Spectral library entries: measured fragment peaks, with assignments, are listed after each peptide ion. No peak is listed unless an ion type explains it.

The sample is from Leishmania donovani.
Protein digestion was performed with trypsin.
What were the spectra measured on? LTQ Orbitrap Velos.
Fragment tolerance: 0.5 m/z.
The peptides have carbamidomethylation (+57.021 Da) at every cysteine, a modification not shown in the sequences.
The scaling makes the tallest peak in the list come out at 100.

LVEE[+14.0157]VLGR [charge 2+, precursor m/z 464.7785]
* 185.1 38 "a2"
* 213.1 39 "b2"
* 232.1 21 "y2"
* 342.2 15 "b3"
* 345.2 30 "y3"
* 444.3 3 "y4"
* 485.2 6 "b4"
* 556.3 3 "a5"
* 584.3 9 "b5"
* 587.3 26 "y5"
* 697.4 14 "b6"
* 716.3 100 "y6"
* 815.5 4 "y7"
Reliability: highly likely, 90%